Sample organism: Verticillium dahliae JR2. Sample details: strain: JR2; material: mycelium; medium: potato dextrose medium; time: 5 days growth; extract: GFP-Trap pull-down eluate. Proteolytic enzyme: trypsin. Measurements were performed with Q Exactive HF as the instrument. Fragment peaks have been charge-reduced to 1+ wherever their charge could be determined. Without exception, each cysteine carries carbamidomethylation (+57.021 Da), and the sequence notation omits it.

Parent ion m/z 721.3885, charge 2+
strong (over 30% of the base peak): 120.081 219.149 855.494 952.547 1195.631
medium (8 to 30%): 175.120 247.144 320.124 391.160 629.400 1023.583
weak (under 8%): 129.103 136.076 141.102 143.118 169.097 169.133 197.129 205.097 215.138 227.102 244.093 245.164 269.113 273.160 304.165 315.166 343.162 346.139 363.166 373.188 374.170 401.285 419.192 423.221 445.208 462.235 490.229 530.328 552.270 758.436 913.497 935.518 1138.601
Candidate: VFGDAPPEVELIR [very strong]
Modified residues: none
Molecular formula: C66H104N16O20
Error: +0.8 ppm
Bonds covered: 10 of 12
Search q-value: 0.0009
Cleavage: one end was not made by the enzyme
Residues whose order the peaks leave open: V1-F2
Identified fragments:
y1	175.120
y3	401.285
y4	530.328
y5	629.400
y6	758.436
y7	855.494
y8	952.547
y9	1023.583
y10	1138.601
y11	1195.631
b2	247.144
b3	304.165
b4	419.192
b5	490.229
y8-NH3	935.518
a2	219.149
a5	462.235
int. AP-CO	141.102
int. AP	169.097
int. FG	205.097
int. PE	227.102
int. GDA	244.093
int. FGD	320.124
int. FGDA	391.160
int. PPEV	423.221
int. PPEVE	552.270
imm. F	120.081